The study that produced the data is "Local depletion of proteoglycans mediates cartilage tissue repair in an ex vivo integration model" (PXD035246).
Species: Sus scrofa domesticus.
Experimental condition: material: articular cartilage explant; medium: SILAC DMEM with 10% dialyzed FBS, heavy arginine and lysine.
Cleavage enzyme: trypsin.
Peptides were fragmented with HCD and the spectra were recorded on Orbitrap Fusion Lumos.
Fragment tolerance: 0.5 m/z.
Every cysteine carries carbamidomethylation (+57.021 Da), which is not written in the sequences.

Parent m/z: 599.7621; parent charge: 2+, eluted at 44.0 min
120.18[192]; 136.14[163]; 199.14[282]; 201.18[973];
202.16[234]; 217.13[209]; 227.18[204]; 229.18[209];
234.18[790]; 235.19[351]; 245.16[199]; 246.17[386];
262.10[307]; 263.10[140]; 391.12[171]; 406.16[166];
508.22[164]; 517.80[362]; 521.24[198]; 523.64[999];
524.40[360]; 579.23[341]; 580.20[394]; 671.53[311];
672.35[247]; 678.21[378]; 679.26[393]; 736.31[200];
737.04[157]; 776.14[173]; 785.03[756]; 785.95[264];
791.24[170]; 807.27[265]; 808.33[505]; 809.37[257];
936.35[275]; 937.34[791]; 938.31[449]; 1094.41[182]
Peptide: DEYLESFCK(+8)
Match confidence: high
PTMs: a heavy SILAC label on K9; Theoretical neutral mass: 1197.5103 Da; Precursor error: -0.6 ppm; Intensity explained: 15%; Order not shown by the fragments: D1-E2, E5-K9
Peak assignments: y5 at 678.21 | y6 at 791.24 | b2 at 245.16 | b4 at 521.24 | y7-H2O at 936.35 | b2-H2O at 227.18 | a2 at 217.13 | imm F at 120.18 | imm Y at 136.14